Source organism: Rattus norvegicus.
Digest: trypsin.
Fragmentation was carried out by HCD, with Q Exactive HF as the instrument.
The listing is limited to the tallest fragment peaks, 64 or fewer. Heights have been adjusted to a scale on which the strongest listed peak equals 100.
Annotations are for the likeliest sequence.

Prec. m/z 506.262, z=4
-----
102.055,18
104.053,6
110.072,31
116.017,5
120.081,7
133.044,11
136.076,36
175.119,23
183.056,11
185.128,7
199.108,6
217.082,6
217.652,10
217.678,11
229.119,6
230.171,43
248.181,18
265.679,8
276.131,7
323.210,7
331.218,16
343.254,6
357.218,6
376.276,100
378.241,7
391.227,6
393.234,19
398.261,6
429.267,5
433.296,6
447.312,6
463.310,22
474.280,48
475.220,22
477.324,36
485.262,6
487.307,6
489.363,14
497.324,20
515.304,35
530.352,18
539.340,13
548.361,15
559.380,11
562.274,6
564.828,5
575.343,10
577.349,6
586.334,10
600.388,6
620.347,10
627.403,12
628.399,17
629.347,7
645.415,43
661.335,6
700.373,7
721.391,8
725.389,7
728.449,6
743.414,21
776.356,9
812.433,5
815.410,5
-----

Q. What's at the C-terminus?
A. K, lysine.

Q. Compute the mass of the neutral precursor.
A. (m/z − 1.00728) × 4 = 2021.019 Da.

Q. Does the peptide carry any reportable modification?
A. Yes, modified as follows: a TMT 6/10/11-plex tag on the N-terminus, carbamidomethylation on C11 and a TMT 6/10/11-plex tag on K15.

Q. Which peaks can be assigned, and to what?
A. {"376.276": "y(1)", "645.415": "y(4)", "230.171": "tag ion", "477.324": "y(2)", "515.304": "b(3)", "743.414": "b(5)", "102.055": "E immonium", "530.352": "y(3)-H2O", "331.218": "b(1)", "548.361": "y(3)", "627.403": "y(4)-H2O", "133.044": "C(cam) immonium", "265.679": "y(3)-H2O 2+", "323.210": "y(4) 2+", "487.307": "a(3)", "812.433": "b(6)-H2O"}

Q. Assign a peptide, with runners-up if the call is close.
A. [TMT6plex]-TPSLDSEGSNC[Carbamidomethyl]PATK[TMT6plex]
Assignment confidence: 99%

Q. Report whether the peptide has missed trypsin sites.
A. None were missed.

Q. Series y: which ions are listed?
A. y1, y2, y3 and y4.

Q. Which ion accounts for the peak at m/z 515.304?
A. Ion b(3) is the peak at m/z 515.304: the first 3 residues (TPS), charge 1+.